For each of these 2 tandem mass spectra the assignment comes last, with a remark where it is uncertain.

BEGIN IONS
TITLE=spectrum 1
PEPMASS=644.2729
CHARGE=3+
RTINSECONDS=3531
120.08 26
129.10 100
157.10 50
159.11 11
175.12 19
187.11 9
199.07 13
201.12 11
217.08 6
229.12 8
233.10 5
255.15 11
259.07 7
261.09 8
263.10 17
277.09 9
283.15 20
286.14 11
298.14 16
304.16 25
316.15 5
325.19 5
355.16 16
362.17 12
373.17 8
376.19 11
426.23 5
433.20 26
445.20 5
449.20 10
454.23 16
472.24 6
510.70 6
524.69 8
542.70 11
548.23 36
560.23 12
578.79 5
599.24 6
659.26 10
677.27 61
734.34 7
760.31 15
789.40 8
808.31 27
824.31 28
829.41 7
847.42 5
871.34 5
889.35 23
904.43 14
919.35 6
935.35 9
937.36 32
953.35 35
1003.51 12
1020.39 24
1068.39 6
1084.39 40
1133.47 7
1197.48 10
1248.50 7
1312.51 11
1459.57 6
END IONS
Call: GVESVFDIM(ox)EMEDEER
Chance of being right: 70%
Lower-ranked matches: GVESVFDIMEM(ox)EDEER, 25%
Organism: Homo sapiens | Precursor neutral mass: 1929.797 Da
Assigned peaks, assuming the first:
y1	175.12
y2	304.16
y3	433.20
y4	548.23
y5	677.27
y6	808.31
y7	937.36
y8	1084.39
y8^2	542.70
y9	1197.48
y9^2	599.24
y10	1312.51
y11	1459.57
b2	157.10
b3	286.14
b4	373.17
b5	472.24
b7	734.34
b8	847.42
y5-18	659.26
y7-18	919.35
y8-64	1020.39
y8-64^2	510.70
y9-64	1133.47
y10-64	1248.50
b4-18	355.16
b5-18	454.23
b8-18	829.41
a2	129.10
int SV-28	159.11
int SV	187.11
int ES-18	199.07
int VE-28	201.12
int ES	217.08
int VE	229.12
int EM-28	233.10
int M(ox)E-18	259.07
int EM	261.09
int FD	263.10
int M(ox)E	277.09
int VES-18	298.14
int VES	316.15
int VFD	362.17
int FDI	376.19
int SVFD	449.20
imm F	120.08

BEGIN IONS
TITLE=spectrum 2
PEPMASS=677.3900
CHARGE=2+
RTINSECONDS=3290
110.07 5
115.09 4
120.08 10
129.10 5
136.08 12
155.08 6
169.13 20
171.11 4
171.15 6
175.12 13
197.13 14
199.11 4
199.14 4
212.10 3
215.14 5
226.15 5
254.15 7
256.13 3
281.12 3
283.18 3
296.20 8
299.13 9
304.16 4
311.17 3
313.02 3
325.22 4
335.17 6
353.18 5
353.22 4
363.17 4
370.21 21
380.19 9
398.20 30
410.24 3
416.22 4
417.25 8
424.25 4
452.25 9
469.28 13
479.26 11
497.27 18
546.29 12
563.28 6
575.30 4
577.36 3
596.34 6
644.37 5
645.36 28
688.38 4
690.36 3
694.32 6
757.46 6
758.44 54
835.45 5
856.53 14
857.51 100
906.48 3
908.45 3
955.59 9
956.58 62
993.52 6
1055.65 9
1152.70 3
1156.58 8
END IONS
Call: SGGPVVVLVQ(deam)LER
Chance of being right: 99%
Mods: deamidation on Q10 | Chemical formula: C60H104N16O19 | Precursor error: -0.7 ppm | Organism: Homo sapiens | Precursor neutral mass: 1352.765 Da
Assigned peaks:
y1	175.12
y2	304.16
y3	417.25
y4	546.29
y5	645.36
y6	758.44
y7	857.51
y8	956.58
y9	1055.65
y10	1152.70
b4	299.13
b5	398.20
b6	497.27
b7	596.34
b4-18	281.12
b5-18	380.19
b6-18	479.26
a5	370.21
a6	469.28
int GP	155.08
int PV-28	169.13
int VV-28	171.15
int PV	197.13
int VV	199.14
int GGP	212.10
int GPV	254.15
int PVV	296.20
int GGPV	311.17
int GPVV	353.22

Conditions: The sample was obtained from Homo sapiens. Digest: trypsin. Fragmentation type: HCD.